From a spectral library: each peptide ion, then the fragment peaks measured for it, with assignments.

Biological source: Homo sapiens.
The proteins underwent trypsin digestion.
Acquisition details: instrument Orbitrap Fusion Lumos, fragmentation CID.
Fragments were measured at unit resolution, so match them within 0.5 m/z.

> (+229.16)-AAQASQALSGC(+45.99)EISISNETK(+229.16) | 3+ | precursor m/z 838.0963
313.38:0.036
376.30:0.255 = y1
377.49:0.044 = y1+i
423.20:0.075
429.35:0.178 = b7^2
477.35:0.399 = y2
485.86:0.167 = b8^2
495.45:0.035
500.38:0.037 = b3
519.65:0.055
520.69:0.037
529.35:0.146 = b9^2
531.05:0.040
536.19:0.072
548.84:0.163 = b10-18^2
549.48:0.052
557.92:0.069 = b10^2
567.40:0.037
571.31:0.068 = b4
588.62:0.101
592.22:0.057
605.31:0.116
606.42:0.172 = y3
632.36:0.206 = b11^2
649.26:0.054
658.29:0.071
687.87:0.121 = b12-18^2
695.88:0.039
696.85:0.418 = b12^2
702.47:0.039 = y4-18
703.28:0.093
718.25:0.048
719.26:0.038
720.40:0.430 = y4
721.40:0.055 = y4+i
739.27:0.046
752.70:0.043
753.55:0.531 = b13^2
754.49:0.035
755.35:0.036
771.32:0.041
772.47:0.059
776.23:0.036
779.01:0.058
786.31:0.127 = b6
787.89:0.303 = b14-18^2
789.38:0.186 = y5-18
790.37:0.149
794.73:0.045
796.82:0.197 = b14^2
797.74:0.079
802.31:0.036
806.11:0.065
807.41:1.000 = y5
808.60:0.086 = y5+i
811.00:0.043
816.48:0.042
817.19:0.066
820.40:0.458
821.26:0.053
822.24:0.124
824.54:0.036
826.28:0.317
827.66:0.064
828.91:0.140 = y13^2
844.45:0.190 = b15-18^2
857.47:0.188 = b7
873.69:0.045
883.11:0.036
887.59:0.039
888.35:0.060
897.11:0.434 = b16^2
902.80:0.054
905.23:0.036
919.35:0.045
920.50:0.141 = y6
921.31:0.044 = y6+i
945.15:0.040
970.69:0.569 = b8
972.43:0.047
989.42:0.040
990.37:0.039
1007.58:0.358 = y7
1008.67:0.037 = y7+i
1014.30:0.035
1017.60:0.041
1018.57:0.571 = b18^2
1019.93:0.059
1035.75:0.064
1057.70:0.219 = b9
1060.15:0.131 = b19-18^2
1069.18:0.384 = b19^2
1070.09:0.064
1092.89:0.049
1114.72:0.061 = b10
1120.51:0.043
1231.60:0.052
1263.65:0.087 = b11
1392.79:0.076 = b12
1505.90:0.136 = b13
Certainty: almost certain